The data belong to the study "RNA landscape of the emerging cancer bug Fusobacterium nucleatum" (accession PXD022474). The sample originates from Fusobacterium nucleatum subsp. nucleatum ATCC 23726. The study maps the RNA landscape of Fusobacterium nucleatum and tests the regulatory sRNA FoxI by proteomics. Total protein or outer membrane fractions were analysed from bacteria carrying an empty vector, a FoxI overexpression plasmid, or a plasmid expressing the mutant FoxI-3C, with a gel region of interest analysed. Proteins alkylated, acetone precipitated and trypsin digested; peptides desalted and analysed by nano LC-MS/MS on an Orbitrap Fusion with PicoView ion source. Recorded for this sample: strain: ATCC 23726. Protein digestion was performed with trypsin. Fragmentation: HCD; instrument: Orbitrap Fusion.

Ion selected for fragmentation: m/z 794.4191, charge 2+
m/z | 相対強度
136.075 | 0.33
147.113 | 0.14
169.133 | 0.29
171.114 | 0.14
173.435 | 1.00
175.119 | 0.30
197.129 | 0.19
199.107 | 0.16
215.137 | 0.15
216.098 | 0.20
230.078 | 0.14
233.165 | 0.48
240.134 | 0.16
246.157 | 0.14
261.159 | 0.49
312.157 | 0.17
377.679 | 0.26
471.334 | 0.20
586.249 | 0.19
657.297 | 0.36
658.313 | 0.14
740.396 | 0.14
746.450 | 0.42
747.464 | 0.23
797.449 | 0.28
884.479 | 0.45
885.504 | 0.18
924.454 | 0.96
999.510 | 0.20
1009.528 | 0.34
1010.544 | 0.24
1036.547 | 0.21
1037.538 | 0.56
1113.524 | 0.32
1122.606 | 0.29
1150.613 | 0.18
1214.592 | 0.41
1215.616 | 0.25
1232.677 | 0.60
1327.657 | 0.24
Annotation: 175.119 [y1 +R], 246.157 [y2 +A], 797.449 [y7], 884.479 [y8 +S], 999.510 [y9 +D], 1113.524 [y10 +N], 1214.592 [y11 +T], 1327.657 [y12 +L], 261.159 [b2 +FL], 233.165 [a2]
Suggested sequence: FLLTNDSGPFHIAR
Estimated confidence: confident
Modifications: none
Molecular formula: C73H110N20O20
Monoisotopic mass: 1586.8205 Da
Precursor mass error: +2.0 ppm
Backbone bonds with an ion: 8 of 13
Protein match: Heptosyltransferase (rfaQ, D5RFS5)
Neutral mass: 1586.824 Da
Order not fixed by the main ion series: F1-L2, G8-I12